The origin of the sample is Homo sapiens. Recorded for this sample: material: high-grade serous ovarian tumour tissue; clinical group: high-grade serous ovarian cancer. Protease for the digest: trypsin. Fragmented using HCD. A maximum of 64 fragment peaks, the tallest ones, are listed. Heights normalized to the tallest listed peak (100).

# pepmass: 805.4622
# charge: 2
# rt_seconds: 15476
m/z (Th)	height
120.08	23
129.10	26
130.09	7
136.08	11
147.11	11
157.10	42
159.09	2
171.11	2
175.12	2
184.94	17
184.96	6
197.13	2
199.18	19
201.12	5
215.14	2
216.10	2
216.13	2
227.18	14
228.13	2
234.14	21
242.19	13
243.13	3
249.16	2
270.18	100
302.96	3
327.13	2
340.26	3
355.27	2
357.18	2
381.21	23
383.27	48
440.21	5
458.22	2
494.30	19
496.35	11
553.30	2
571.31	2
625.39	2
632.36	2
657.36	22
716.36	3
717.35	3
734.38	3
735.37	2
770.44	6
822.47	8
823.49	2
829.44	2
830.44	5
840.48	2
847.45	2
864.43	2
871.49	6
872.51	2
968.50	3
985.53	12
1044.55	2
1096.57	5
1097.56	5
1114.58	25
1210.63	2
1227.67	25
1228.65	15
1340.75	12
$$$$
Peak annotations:
| m/z | ion |
|---|---|
| 147.11 | y1 |
| 234.14 | y2 |
| 381.21 | y3 |
| 494.30 | y4 |
| 657.36 | y5 |
| 770.44 | y6 |
| 871.49 | y7 |
| 985.53 | y8 |
| 1114.58 | y9 |
| 1227.67 | y10 |
| 1340.75 | y11 |
| 157.10 | b1 |
| 270.18 | b2 |
| 383.27 | b3 |
| 496.35 | b4 |
| 625.39 | b5 |
| 840.48 | b7 |
| 130.09 | y1-NH3 |
| 216.13 | y2-H2O |
| 968.50 | y8-NH3 |
| 1096.57 | y9-H2O |
| 1097.56 | y9-NH3 |
| 1210.63 | y10-NH3 |
| 822.47 | b7-H2O |
| 129.10 | a1 |
| 242.19 | a2 |
| 355.27 | a3 |
| 197.13 | internal TI-H2O |
| 199.18 | internal II-CO |
| 215.14 | internal TI |
| 216.10 | internal NT |
| 227.18 | internal II |
| 243.13 | internal LE |
| 340.26 | internal IIL |
| 357.18 | internal LEN |
| 458.22 | internal LENT |
| 120.08 | immonium F |
| 136.08 | immonium Y |
Proposed peptide: [Carbamyl]-LIILENTIYLFSK
Probability: 99%
Theoretical neutral mass: 1608.9127 Da | Explained intensity: 85% | Cleavages seen: 12 of 12 | Source protein: Methylcrotonoyl-CoA carboxylase subunit alpha, mitochondrial (MCCC1, Q96RQ3) | Residues: 611-623 | Precursor neutral mass: 1608.910 Da | Order taken from the database: none